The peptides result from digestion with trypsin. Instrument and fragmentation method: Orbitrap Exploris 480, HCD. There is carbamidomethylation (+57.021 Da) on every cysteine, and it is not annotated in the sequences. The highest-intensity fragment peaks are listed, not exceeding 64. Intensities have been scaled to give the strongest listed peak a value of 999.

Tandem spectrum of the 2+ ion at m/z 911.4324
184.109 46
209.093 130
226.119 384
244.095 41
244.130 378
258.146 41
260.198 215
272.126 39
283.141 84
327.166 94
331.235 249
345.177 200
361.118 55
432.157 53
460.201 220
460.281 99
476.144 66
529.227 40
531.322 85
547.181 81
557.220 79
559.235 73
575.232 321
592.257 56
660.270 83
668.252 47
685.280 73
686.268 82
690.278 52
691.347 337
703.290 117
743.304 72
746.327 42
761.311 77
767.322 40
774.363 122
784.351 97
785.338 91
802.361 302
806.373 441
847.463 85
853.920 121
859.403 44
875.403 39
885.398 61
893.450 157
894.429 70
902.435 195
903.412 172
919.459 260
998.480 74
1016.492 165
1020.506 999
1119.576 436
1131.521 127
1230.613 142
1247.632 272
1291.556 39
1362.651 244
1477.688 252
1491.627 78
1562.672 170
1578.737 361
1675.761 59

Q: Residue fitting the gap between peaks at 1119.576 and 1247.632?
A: Gap 128.056: glutamine (Q), residue mass 128.059.

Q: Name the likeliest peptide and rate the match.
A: DKTDDQVTIDCAEAIK
Chance of being right: 0.99

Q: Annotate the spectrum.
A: 226.119 b2-18 | 244.095 internal DQ | 244.130 b2 | 260.198 y2 | 272.126 internal AEA | 327.166 b3-18 | 331.235 y3 | 345.177 b3 | 361.118 internal CAE | 432.157 internal CAEA | 460.201 b4 | 460.281 y4 | 476.144 internal DCAE | 557.220 b5-18 | 575.232 b5 | 685.280 b6-18 | 686.268 b6-17 | 691.347 y6 | 703.290 b6 | 746.327 b13^2 | 774.363 a7 | 784.351 b7-18 | 785.338 b7-17 | 802.361 b7 | 806.373 y7 | 853.920 y15^2 | 885.398 b8-18 | 902.435 parent-18^2 | 903.412 b8 | 919.459 y8 | 998.480 b9-18 | 1016.492 b9 | 1020.506 y9 | 1119.576 y10 | 1131.521 b10 | 1230.613 y11-17 | 1247.632 y11 | 1291.556 b11 | 1362.651 y12 | 1477.688 y13 | 1491.627 b13 | 1562.672 b14 | 1578.737 y14 | 1675.761 b15

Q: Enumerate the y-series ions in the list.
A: y2, y3, y4, y6, y7, y8, y9, y10, y11, y12, y13, y14 and y15.

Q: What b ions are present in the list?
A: b2, b3, b4, b5, b6, b7, b8, b9, b10, b11, b13, b14 and b15.

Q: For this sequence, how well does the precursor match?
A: Error in ppm: +2.2 (calculated m/z 911.4304).

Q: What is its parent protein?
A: Isocitrate dehydrogenase [NADP] (692823, Q2F681), residues 49 to 64 (not unique: other genes encoding it, 1).